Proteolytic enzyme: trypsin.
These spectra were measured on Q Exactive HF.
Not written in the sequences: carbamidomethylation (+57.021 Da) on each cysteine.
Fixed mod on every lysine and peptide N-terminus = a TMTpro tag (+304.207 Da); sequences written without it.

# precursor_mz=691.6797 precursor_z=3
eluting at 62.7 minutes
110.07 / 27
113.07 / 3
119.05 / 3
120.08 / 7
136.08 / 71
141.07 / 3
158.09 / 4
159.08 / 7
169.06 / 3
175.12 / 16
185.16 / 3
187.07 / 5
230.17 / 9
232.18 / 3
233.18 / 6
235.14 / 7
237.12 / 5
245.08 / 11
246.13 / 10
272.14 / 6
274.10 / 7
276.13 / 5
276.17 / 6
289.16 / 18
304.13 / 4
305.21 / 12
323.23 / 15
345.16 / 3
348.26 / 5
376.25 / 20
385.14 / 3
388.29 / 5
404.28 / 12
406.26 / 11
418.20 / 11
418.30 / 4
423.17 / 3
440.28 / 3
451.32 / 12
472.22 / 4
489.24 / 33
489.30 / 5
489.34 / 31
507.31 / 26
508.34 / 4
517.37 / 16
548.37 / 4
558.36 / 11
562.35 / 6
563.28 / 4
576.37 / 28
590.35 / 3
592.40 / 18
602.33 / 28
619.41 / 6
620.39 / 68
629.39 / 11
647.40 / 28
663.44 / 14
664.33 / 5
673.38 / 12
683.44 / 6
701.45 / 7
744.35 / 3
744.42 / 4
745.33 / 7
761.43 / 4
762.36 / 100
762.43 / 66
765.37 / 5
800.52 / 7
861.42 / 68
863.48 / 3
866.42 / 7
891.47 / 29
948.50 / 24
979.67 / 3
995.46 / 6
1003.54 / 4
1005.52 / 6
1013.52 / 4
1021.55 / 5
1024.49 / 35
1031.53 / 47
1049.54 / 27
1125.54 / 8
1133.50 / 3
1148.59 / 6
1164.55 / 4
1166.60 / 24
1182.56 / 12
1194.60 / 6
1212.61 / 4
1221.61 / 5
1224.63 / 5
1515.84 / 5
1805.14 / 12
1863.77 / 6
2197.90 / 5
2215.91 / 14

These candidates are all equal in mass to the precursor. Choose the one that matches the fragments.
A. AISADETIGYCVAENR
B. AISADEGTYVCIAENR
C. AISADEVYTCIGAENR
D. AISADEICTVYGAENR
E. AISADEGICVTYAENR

Answer: B

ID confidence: firm
Assigned peaks: imm Y (136.08), internal SA-H2O (141.07), y1-NH3 (158.09), internal SA (159.08), y1 (175.12), internal AD (187.07), internal DE (245.08), y2-NH3 (272.14), internal SAD (274.10), y2 (289.16), cleaved tag (305.21), internal CIA (345.16), a1 (348.26), b1 (376.25), y3 (418.20), internal YVC (423.17), y4-NH3 (472.22), y4 (489.24), b2 (489.34), a3 (548.37), b3-H2O (558.36), y9++ (563.28), b3 (576.37), y5 (602.33), a4 (619.41), b4-H2O (629.39), b4 (647.40), y6-H2O (744.35), b5-H2O (744.42), y6-NH3 (745.33), y6 (762.36), b5 (762.43), y7 (861.42), a6 (863.48), b6 (891.47), b7 (948.50), a8 (1021.55), y8 (1024.49), b8-H2O (1031.53), b8 (1049.54), y9 (1125.54), y10-H2O (1164.55), y10 (1182.56), b9-H2O (1194.60), b9 (1212.61)